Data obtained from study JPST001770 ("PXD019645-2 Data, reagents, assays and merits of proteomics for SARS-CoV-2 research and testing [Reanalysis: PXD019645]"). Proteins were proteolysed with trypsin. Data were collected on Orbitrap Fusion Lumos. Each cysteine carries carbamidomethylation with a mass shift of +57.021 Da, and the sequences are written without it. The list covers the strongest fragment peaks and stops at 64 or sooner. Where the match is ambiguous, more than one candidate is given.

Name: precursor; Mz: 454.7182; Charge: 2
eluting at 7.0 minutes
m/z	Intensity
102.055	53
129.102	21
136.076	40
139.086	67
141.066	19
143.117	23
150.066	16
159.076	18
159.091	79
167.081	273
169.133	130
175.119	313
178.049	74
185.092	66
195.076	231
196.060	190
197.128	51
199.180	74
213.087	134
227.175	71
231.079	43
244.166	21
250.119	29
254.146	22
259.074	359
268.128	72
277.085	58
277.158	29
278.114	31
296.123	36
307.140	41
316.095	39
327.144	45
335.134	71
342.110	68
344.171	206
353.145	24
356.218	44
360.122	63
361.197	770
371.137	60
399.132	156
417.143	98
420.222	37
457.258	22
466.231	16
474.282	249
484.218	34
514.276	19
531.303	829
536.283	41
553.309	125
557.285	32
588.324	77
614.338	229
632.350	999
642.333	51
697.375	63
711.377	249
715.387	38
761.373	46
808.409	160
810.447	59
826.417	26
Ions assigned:
175.119	y1 +R
361.197	y2 +W
474.282	y3 +L
531.303	y4 +G
632.350	y5 +T
277.085	b2 +EM[Oxidation]
344.171	y2-NH3
457.258	y3-NH3
514.276	y4-NH3
614.338	y5-H2O
715.387	y6-CH4SO
761.373	y6-H2O
213.087	b2-CH4SO
259.074	b2-H2O
360.122	b3-H2O
417.143	b4-H2O
102.055	a1
141.066	TG-H2O internal
159.076	TG internal
159.091	imm. W
Assignment: EM[Oxidation]TGLWR, 80%; else EM[Oxidation]TGIWR, 20%